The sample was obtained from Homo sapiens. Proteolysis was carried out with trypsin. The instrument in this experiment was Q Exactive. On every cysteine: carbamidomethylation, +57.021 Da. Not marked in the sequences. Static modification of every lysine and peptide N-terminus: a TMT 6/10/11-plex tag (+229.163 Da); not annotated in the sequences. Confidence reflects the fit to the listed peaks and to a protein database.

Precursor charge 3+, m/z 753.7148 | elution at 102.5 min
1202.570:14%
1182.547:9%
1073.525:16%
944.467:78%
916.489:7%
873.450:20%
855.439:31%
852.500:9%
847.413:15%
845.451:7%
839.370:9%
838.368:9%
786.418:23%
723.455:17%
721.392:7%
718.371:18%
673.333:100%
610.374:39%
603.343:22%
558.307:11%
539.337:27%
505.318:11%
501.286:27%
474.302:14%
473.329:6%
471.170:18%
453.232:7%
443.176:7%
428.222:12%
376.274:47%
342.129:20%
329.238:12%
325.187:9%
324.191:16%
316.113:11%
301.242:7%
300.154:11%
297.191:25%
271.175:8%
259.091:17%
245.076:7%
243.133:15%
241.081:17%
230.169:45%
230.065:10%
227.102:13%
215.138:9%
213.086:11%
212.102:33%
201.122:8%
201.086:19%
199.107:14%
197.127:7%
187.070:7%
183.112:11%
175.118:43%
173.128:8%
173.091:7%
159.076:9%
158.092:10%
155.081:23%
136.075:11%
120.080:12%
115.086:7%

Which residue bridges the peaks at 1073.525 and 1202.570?
The peaks are 129.045 apart, matching glutamate (E) with residue mass 129.043.

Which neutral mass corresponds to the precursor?
First m/z − 1.00728, then × 3: 2258.123 Da.

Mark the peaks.
175.118,y1
474.302,y4
603.343,y5
718.371,y6
847.413,y7
944.467,y8
329.238,b1
501.286,b3
558.307,b4
673.333,b5
786.418,b6
873.450,b7
1073.525,b9
1202.570,b10
158.092,y1-NH3
271.175,y2-NH3
855.439,b7-H2O
301.242,a1
845.451,a7
159.076,int(SA)
173.091,int(AE-CO)
173.128,int(LS-CO)
183.112,int(LS-H2O)
199.107,int(PE-CO)
201.086,int(AE)
201.122,int(LS)
215.138,int(EI-CO)
227.102,int(PE)
241.081,int(EE-H2O)
243.133,int(EI)
245.076,int(EN[Deamidated])
259.091,int(EE)
342.129,int(PEN[Deamidated])
471.170,int(PEN[Deamidated]E)
230.169,cleaved tag

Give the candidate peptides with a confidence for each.
VGDGDLSAEEIPEN[Deamidated]EVSLR [0.99]

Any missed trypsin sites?
No site was missed.

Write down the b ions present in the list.
b1, b3, b4, b5, b6, b7, b9 and b10.

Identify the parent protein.
Ribosomal RNA processing protein 1 homolog B (RRP1B, Q14684), residues 239 to 257.